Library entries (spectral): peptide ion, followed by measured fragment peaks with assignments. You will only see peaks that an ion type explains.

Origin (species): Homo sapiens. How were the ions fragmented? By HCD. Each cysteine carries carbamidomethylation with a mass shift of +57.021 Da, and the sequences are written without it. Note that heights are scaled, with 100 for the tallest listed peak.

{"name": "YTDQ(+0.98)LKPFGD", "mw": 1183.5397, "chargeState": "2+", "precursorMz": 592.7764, "peak_list": [[120.081,4,"immonium F"],[134.045,7,"y1"],[136.076,100,"immonium Y"],[191.066,10,"y2"],[217.082,10,"internal TD"],[217.134,8,"internal PF-CO"],[237.123,63,"a2"],[242.186,12,"internal LK"],[245.077,18,"internal DQ(+0.98)"],[245.128,12,"internal PF"],[247.108,7,"b2-H2O"],[265.118,26,"b2"],[302.150,4,"internal PFG"],[338.134,5,"y3"],[346.124,13,"internal TDQ(+0.98)"],[358.160,11,"internal DQ(+0.98)L"],[362.134,6,"b3-H2O"],[380.145,7,"b3"],[435.187,51,"y4"],[459.206,10,"internal TDQ(+0.98)L"],[509.188,5,"b4"],[563.282,25,"y5"],[583.770,4,"precursor-H2O 2+"],[676.367,19,"y6"],[787.402,10,"y7-H2O"],[805.410,11,"y7"],[920.437,39,"y8"],[1021.480,16,"y9"]]}
Match probability: 99%

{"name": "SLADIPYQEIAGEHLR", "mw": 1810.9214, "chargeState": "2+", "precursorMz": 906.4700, "peak_list": [[173.128,14,"a2"],[175.119,3,"y1"],[201.123,27,"b2"],[233.128,4,"internal PY-CO"],[261.123,3,"internal PY"],[272.160,9,"b3"],[288.203,2,"y2"],[300.156,4,"internal LAD"],[369.176,11,"b4-H2O"],[387.187,56,"b4"],[389.182,7,"internal PYQ"],[425.261,7,"y3"],[472.276,13,"a5"],[482.260,5,"b5-H2O"],[500.272,10,"b5"],[554.305,2,"y4"],[608.308,2,"y10 2+"],[611.326,10,"y5"],[631.310,3,"internal PYQEI"],[648.324,3,"y11-NH3 2+"],[656.836,32,"y11 2+"],[682.363,14,"y6"],[713.377,8,"y12 2+"],[795.446,9,"y7"],[806.416,2,"y14 2+"],[924.489,9,"y8"],[1035.525,2,"y9-NH3"],[1052.549,9,"y9"],[1215.611,8,"y10"],[1295.644,4,"y11-NH3"],[1312.665,100,"y11"],[1425.748,3,"y12"],[1540.775,2,"y13"]]}
Match probability: 99%

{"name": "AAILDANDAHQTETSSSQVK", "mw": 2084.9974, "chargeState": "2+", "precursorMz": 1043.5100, "peak_list": [[147.112,16,"y1"],[246.181,29,"y2"],[256.165,73,"b3"],[342.202,16,"internal ILD"],[369.249,19,"b4"],[461.270,27,"y4"],[484.274,19,"b5"],[548.303,25,"y5"],[555.315,14,"b6"],[635.336,27,"y6"],[736.381,39,"y7"],[766.356,15,"y14 2+"],[784.381,21,"b8"],[801.870,75,"y15 2+"],[859.380,32,"y16 2+"],[865.414,29,"y8"],[915.925,75,"y17 2+"],[964.478,14,"a10"],[966.473,55,"y9"],[972.470,39,"y18 2+"],[992.480,36,"b10"],[1034.501,67,"precursor-H2O 2+"],[1034.996,100,"precursor-NH3 2+"],[1077.504,14,"y10-NH3"],[1094.532,55,"y10"],[1120.545,32,"b11"],[1221.586,18,"b12"],[1231.587,62,"y11"],[1302.626,42,"y12"],[1350.622,24,"b13"],[1417.651,25,"y13"],[1451.665,16,"b14"],[1531.705,30,"y14"],[1602.721,20,"y15"],[1717.762,39,"y16"]]}
Match probability: 99%